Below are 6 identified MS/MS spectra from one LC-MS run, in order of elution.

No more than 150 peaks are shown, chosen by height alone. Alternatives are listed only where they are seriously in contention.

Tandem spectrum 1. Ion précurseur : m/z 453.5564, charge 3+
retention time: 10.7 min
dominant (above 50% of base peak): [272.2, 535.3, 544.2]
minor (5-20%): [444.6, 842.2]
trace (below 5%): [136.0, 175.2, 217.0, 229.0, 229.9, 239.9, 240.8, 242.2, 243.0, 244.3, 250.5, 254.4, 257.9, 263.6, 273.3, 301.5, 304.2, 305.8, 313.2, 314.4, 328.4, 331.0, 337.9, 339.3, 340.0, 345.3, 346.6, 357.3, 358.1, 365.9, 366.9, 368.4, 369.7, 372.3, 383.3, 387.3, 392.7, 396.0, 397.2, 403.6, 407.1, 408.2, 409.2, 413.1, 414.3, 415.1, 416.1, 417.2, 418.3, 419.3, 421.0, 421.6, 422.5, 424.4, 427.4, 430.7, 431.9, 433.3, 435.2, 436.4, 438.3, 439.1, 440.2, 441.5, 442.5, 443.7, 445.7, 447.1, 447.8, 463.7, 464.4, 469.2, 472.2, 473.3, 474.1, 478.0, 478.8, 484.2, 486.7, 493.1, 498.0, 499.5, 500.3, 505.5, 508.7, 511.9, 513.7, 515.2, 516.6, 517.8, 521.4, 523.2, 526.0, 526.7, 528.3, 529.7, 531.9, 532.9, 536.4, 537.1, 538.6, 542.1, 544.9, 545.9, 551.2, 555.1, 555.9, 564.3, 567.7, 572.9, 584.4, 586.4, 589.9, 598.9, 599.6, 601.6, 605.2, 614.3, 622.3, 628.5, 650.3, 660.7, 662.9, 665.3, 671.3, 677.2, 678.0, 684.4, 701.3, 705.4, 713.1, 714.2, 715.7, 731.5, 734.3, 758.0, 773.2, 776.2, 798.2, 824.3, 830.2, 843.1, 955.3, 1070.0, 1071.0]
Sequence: QEEKTDQIDPR
Conf.: 0.98
Marked peaks: y2 272.2, y4 500.3, y9²⁺ 551.2, b9²⁺ 544.2, b9-H2O²⁺ 535.3

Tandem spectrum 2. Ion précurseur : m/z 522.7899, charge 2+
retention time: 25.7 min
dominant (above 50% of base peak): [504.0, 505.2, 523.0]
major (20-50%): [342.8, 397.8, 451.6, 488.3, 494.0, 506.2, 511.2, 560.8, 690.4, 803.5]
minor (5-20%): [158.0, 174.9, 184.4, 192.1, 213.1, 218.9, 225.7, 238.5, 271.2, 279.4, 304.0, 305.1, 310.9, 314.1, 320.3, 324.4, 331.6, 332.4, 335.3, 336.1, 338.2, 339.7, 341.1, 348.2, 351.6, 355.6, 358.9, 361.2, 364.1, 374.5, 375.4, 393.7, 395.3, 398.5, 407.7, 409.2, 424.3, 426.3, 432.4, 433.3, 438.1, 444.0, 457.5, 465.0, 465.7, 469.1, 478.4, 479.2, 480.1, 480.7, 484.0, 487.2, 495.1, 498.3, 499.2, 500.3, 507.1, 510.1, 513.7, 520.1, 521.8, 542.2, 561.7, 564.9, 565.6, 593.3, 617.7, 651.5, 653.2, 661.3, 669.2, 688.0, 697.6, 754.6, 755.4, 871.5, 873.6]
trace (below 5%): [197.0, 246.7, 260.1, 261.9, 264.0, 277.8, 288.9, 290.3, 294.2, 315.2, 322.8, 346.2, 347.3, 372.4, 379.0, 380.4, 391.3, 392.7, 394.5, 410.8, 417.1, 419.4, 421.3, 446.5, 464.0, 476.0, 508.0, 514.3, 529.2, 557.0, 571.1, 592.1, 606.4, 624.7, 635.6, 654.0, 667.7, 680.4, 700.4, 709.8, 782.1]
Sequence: AAVLESIADR
Conf.: 0.90
Marked peaks: y3 361.2, y6 690.4, y7 803.5, y8²⁺ 451.6, b6 571.1, b8 755.4, y1-NH3 158.0, p-H2O²⁺ 513.7

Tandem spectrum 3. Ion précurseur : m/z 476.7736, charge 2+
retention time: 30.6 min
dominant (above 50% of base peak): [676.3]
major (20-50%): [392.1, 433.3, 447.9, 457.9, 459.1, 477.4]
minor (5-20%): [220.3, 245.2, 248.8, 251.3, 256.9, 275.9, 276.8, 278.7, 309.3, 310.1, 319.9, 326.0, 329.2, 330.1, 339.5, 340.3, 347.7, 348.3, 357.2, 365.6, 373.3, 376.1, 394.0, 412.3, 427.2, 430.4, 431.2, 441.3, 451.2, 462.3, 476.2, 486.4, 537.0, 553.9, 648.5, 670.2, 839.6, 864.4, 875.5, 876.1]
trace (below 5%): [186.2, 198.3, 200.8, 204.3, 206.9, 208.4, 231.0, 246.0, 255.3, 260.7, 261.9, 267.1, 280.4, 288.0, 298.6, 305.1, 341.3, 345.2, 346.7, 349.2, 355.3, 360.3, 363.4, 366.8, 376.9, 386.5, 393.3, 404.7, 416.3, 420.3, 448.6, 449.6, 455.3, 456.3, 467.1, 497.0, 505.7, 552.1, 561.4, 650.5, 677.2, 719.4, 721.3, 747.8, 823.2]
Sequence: IYDLLTSK
Conf.: 0.90
Marked peaks: y6 676.3, y7 839.6, b3 392.1, b6 719.4, b3 isotope 393.3, y6 isotope 677.2

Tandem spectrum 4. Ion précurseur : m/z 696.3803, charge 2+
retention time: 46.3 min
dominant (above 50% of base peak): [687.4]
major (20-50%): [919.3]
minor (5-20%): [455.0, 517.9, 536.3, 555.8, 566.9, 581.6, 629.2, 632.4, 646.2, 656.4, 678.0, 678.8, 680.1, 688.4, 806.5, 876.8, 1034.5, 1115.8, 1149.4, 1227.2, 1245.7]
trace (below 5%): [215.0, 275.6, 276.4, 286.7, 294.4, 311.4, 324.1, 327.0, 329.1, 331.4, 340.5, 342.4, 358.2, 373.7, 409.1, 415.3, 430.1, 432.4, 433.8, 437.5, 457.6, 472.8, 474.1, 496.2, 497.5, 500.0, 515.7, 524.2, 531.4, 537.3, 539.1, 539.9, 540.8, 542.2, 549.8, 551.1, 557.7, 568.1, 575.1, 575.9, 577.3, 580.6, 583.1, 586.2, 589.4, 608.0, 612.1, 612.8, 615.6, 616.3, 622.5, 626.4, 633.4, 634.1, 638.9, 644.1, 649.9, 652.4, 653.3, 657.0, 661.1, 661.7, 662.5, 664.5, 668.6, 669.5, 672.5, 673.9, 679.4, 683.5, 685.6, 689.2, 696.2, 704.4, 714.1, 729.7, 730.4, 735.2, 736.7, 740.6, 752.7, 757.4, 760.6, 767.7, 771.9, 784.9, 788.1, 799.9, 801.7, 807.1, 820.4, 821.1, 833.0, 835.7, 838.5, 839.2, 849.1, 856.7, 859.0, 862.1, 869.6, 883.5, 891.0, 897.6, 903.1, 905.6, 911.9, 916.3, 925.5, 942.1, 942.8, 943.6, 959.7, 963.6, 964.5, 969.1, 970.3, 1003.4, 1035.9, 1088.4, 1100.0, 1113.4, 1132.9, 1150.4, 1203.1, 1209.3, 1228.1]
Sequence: ELDDIAKALFEK
Conf.: 0.99
Marked peaks: y4 536.3, y7 806.5, y8 919.3, y9 1034.5, y10 1149.4, y5-H2O 589.4, b4-H2O 455.0, b8-H2O 838.5, a6 629.2, p-H2O²⁺ 687.4, y4 isotope 537.3, y10 isotope 1150.4

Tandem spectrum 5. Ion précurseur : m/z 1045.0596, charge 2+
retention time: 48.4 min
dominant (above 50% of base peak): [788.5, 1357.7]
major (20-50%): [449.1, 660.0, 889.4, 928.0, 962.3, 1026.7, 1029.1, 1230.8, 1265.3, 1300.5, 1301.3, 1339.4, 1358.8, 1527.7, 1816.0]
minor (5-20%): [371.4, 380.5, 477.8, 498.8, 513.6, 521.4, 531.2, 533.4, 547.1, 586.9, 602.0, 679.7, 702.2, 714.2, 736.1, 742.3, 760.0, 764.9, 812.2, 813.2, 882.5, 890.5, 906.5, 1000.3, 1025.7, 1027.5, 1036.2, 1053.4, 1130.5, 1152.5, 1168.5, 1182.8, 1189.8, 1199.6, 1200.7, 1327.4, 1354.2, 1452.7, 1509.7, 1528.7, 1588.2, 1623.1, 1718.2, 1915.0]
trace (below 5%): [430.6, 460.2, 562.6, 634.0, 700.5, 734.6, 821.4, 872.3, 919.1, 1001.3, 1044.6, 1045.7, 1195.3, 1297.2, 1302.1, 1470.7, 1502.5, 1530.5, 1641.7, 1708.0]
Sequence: AYTLLGLGTYFTAGEKEVR
Conf.: 0.99
Marked peaks: y4 531.2, y7 788.5, y8 889.4, y10 1199.6, y11 1300.5, y12 1357.7, y13 1470.7, y13²⁺ 736.1, y14 1527.7, y17²⁺ 928.0, b4 449.1, b10 1053.4, b17 1816.0, b18 1915.0, y6-NH3 700.5, y13-H2O 1452.7, y14-H2O 1509.7, y17-H2O²⁺ 919.1, b7-H2O 714.2, p-H2O²⁺ 1036.2, y11 isotope 1301.3, y12 isotope 1358.8, y14 isotope 1528.7

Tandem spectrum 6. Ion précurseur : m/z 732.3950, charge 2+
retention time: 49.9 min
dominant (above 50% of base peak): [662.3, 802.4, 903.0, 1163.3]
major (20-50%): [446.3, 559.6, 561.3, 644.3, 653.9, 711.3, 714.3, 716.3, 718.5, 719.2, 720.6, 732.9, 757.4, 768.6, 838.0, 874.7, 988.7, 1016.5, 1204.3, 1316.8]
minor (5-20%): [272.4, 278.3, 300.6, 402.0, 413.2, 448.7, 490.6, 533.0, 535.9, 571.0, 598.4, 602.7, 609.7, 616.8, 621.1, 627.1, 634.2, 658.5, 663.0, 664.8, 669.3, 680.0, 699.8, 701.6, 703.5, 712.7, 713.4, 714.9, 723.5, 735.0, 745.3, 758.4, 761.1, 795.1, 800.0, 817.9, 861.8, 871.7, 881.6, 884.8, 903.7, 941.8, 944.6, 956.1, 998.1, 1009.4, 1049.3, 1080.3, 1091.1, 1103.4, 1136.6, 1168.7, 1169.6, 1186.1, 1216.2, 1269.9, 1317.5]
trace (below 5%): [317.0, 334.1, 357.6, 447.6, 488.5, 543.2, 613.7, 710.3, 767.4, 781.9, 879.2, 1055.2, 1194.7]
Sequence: DGGAFLTTVNDILK
Conf.: 0.99
Marked peaks: y7 802.4, y9 1016.5, y10 1163.3, b6 561.3, b7 662.3, b12 1204.3, b13 1317.5, b6-H2O 543.2, b7-H2O 644.3, b8-H2O 745.3, p-H2O²⁺ 723.5

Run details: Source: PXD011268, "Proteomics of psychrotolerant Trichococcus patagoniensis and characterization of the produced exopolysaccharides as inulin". Sample: Trichococcus patagoniensis. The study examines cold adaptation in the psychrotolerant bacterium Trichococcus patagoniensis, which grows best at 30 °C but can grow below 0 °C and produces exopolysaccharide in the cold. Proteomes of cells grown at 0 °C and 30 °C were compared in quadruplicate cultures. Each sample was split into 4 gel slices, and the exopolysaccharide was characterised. Sample conditions: strain: DSM 18806T; material: cells; treatment: growth at 30 °C; extract: French press lysate, in-gel tryptic digest; fraction: gel slice b. Digested with trypsin. Acquired on LTQ Orbitrap with CID. Fragments were measured at unit resolution, so match them within 0.5 m/z.